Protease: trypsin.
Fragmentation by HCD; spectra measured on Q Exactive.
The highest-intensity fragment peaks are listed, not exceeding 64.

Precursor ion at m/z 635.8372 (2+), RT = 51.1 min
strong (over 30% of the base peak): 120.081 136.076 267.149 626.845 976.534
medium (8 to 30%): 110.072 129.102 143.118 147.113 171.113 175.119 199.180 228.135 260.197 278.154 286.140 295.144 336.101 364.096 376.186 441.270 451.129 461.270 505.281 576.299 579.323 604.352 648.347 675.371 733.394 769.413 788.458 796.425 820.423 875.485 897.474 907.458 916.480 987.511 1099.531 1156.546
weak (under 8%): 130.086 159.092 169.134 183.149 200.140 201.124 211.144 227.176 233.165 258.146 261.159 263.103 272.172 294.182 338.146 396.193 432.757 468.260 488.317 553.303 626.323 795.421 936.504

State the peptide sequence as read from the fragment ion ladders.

At charge 2+, a precursor m/z of 635.8372 gives a neutral mass of 1269.660 Da.

Stepping through the y ions from the C-terminus, beginning from water plus a proton (19.018):
y1 147.113: +128.095 = K
y2 260.197: +113.084 = L/I
y4 461.270: +201.073 = a gap, perhaps N + S
y5 576.299: +115.029 = D
y6 675.371: +99.072 = V
y7 788.458: +113.087 = L/I
y8 875.485: +87.027 = S
y9 976.534: +101.049 = T
What remains between the final y ion and the whole peptide (MH+)? 294.13 = a mass that would fit F + F

b-ion ladder, read starting at the N-terminus, from a single proton (1.007):
b2 295.144: +294.137 = a mass that would fit F + F
b3 396.193: +101.049 = T

These steps get as far as [294.137 Da]TSLVD[201.073 Da]LK, leaving the gaps open. Any L could be I.

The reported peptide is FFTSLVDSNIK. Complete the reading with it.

- FF: calculated 294.137, observed 294.137
- SN: calculated 201.075, observed 201.073
Its calculated mass is 1269.661 Da, and the precursor gives 1269.660.

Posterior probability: 99%
Marked peaks: y1 at 147.11, y2 at 260.20, y4 at 461.27, y5 at 576.30, y6 at 675.37, y7 at 788.46, y8 at 875.49, y9 at 976.53, b2 at 295.14, b3 at 396.19, y1-H2O at 129.10, y1-NH3 at 130.09, y10-H2O++ at 553.30, a2 at 267.15, F immonium at 120.08